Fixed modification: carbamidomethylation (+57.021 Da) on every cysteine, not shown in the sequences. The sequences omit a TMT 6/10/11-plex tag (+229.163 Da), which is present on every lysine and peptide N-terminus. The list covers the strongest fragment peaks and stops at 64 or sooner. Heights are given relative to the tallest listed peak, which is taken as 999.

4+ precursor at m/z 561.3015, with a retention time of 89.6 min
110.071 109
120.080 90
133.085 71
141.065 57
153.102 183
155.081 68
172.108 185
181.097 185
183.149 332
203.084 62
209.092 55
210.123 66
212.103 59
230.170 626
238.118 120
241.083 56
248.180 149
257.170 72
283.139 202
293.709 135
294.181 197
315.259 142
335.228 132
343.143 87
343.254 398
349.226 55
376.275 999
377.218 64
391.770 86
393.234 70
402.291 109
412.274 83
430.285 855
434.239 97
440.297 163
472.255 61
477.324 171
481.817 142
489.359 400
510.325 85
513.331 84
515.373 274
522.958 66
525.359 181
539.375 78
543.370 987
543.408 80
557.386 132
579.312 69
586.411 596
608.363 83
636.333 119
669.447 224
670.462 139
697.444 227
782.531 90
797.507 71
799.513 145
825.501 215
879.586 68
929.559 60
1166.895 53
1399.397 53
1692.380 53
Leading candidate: ISLPGQMAGT(ph)PIT(ph)PLK - probable
Elemental formula: C89[13C]8H168N20[15N]2O31P2S | Error: +5.3 ppm | Intensity explained: 65% | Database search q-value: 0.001 | Source protein: Golgi reassembly-stacking protein 2 (GORASP2, Q9H8Y8) | Protein positions: 213-228 | Protein's organism: Homo sapiens
Annotated peaks: 376.275 y1 | 489.359 y2 | 586.411 y3 | 293.709 y3^2 | 343.254 b1 | 430.285 b2 | 543.370 b3 | 697.444 b5 | 825.501 b6 | 669.447 y4-H3PO4 | 335.228 y4-H3PO4^2 | 782.531 y5-H3PO4 | 391.770 y5-H3PO4^2 | 879.586 y6-H3PO4 | 440.297 y6-H3PO4^2 | 412.274 b2-H2O | 525.359 b3-H2O | 315.259 a1 | 402.291 a2 | 515.373 a3 | 797.507 a6 | 155.081 int. PG | 203.084 int. MA | 283.139 int. PGQ | 230.170 tag ion

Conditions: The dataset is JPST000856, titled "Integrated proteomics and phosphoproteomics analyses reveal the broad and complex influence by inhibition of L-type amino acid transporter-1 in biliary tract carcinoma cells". Species of origin: Homo sapiens. The sample: strain: HuCCT1; material: biliary tract cancer cells; extract: IMAC phosphopeptide enrichment. The proteins had been digested by trypsin. Mass spectrometer: Q Exactive.